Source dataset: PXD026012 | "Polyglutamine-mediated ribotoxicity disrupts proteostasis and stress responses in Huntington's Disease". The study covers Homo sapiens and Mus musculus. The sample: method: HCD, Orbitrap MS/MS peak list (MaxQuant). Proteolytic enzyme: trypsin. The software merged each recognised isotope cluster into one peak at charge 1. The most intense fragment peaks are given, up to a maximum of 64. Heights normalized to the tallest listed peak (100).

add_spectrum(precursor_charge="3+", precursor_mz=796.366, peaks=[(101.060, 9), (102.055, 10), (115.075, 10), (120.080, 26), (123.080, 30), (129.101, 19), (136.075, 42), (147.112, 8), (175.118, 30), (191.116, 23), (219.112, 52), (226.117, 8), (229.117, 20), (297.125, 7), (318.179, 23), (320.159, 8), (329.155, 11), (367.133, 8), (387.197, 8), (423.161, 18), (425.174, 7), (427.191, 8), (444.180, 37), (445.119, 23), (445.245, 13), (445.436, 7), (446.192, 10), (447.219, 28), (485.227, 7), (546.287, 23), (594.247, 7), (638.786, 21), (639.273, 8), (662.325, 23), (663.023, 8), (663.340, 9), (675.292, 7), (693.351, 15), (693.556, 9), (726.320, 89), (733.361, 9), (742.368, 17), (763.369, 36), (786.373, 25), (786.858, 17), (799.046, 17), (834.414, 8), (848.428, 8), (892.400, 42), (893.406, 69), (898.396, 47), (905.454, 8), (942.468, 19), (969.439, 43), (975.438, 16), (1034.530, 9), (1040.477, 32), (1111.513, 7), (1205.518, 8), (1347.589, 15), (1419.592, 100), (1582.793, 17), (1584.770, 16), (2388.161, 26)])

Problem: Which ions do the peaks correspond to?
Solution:
102.055  imm(E)
120.080  imm(F)
175.118  y1
191.116  a2
219.112  b2
318.179  b3
447.219  b4
485.227  y9++
546.287  b5
662.325  y6-CH4SO
726.320  y6
733.361  y7-CH4SO
898.396  y8
969.439  y9
975.438  b9
1040.477  y10
1111.513  y11
1205.518  b11
1347.589  b13

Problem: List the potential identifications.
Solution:
1) AFVEVNEEGTEAAAATAGM(ox)M(ox)TVR (99%)